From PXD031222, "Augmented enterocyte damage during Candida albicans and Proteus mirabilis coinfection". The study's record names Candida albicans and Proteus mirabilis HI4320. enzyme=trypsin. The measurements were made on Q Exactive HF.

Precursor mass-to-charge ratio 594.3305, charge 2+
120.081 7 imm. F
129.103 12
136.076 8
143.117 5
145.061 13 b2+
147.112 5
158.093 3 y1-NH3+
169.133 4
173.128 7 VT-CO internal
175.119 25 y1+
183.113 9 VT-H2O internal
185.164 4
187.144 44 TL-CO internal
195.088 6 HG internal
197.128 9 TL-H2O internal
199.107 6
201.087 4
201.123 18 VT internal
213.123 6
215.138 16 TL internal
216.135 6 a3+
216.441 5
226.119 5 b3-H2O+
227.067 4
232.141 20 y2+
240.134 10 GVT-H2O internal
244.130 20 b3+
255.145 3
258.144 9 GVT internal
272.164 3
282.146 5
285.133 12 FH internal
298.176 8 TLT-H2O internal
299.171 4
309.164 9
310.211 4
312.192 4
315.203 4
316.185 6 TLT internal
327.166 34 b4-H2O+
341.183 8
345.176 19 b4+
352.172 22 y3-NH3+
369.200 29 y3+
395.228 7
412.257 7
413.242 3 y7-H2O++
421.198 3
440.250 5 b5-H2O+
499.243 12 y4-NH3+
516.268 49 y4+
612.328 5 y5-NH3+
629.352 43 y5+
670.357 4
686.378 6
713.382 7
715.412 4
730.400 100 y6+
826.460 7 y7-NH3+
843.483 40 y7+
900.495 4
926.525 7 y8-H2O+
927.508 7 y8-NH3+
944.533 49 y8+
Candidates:
1) SGVTLTLFHGR - 0.99
Mods: none
Precursor mass error: +0.5 ppm
Matched intensity: 82%
Backbone bonds with an ion: 9 of 10
Protein: Phosphoenolpyruvate carboxylase (ppc, B4F183)
Protein positions: 570-580
Taxon: Proteus mirabilis
Residues the ladder does not order: S1-G2